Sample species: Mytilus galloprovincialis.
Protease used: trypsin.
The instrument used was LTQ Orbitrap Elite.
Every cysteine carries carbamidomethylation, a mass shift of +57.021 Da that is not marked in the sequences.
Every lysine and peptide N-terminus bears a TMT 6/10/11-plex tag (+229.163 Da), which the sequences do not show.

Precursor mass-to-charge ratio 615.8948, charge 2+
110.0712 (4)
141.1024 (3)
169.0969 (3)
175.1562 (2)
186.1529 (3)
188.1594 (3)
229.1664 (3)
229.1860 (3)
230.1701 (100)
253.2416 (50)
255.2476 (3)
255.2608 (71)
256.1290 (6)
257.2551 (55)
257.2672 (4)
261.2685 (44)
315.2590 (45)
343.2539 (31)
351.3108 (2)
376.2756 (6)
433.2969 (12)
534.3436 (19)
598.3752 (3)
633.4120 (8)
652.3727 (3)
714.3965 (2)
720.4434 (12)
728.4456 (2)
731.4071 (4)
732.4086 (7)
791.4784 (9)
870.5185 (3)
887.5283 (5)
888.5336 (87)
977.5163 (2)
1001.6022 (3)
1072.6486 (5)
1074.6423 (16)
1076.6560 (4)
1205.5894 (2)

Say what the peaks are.
tag ion (230.17), y7 (888.53), a1 (315.26), b1 (343.25), y3 (534.34), y2 (433.30), y5 (720.44), y6 (791.48), y4 (633.41), y1 (376.28), int(PAS) (256.13), y7-H2O (870.52), b4 (598.38)

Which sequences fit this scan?
#1 IPASVTGK (prob. 99%)

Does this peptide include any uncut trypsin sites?
The peptide contains none.

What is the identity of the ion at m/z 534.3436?
m/z 534.3436 is assigned as y3, that is, the last 3 residues (TGK), charge 1+.